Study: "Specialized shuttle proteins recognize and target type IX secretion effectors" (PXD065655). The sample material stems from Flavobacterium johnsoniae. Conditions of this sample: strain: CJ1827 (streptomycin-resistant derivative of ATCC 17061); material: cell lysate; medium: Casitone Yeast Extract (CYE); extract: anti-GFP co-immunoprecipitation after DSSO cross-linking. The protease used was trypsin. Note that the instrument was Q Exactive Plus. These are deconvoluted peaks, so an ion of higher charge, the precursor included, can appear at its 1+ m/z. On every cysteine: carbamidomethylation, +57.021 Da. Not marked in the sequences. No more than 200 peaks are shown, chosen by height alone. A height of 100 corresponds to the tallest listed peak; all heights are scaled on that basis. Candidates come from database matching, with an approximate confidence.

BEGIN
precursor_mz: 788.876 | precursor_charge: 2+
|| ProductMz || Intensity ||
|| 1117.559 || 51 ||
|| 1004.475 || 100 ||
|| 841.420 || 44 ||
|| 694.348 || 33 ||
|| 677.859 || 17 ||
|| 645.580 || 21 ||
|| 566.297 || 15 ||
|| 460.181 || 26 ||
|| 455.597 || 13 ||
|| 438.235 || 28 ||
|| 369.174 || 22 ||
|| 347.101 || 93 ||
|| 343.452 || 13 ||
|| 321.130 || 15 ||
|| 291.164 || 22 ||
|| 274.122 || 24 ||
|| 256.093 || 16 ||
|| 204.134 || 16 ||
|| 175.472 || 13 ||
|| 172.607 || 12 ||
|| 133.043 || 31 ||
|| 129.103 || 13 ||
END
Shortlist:
1) DACLLYFQQFSGK - almost certain, 99%
Molecular formula: C72H105N17O21S
Matched intensity: 78%
Backbone bonds with an ion: 9 of 12
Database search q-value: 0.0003
Residues whose order the peaks leave open: D1-C3, G12-K13
Identified fragments:
  1004.475 y8
  347.101 b3
  1117.559 y9
  841.420 y7
  694.348 y6
  133.043 imm C(cam)
  438.235 y4
  460.181 b4
  274.122 internal CL
  291.164 y3
  204.134 y2
  566.297 y5
  129.103 y1-H2O